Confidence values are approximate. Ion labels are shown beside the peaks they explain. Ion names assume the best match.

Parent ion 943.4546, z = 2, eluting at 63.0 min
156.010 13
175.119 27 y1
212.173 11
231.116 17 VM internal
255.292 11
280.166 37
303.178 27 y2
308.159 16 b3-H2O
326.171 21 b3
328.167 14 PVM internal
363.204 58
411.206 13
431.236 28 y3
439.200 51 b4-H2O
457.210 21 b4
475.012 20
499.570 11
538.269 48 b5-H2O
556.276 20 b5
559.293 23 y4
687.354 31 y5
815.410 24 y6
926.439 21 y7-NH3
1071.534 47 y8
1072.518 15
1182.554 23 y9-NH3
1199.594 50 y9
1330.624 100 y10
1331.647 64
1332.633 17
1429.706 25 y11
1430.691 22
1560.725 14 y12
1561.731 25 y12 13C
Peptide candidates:
#1 EPVMVMQQQQQQQQR | 0.99
Modifications: none
Chemical formula: C76H128N26O26S2
Monoisotopic mass: 1884.8935 Da
Precursor mass error: +0.6 ppm
Backbone bonds with an ion: 11 of 14
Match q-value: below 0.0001
Precursor neutral mass: 1884.895 Da
Order not fixed by the main ion series: E1-V3

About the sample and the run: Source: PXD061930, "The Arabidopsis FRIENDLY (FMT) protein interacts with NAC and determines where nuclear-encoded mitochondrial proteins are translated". The biological material was derived from Arabidopsis thaliana. The study asks which proteins are near the Arabidopsis FRIENDLY (FMT) protein during translation, using TurboID proximity labelling. Seedlings expressing Turbo-FMT or the Turbo-YFP control were labelled with biotin, with or without prior cycloheximide to block translation. Biotinylated proteins were purified and identified by LC-MS/MS. Conditions of this sample: material: seedlings; time: 8 days growth, 6 h biotin labelling; medium: liquid medium; extract: streptavidin-purified biotinylated proteins, on-bead trypsin digest. Enzyme: trypsin. MS instrument: Q Exactive Plus.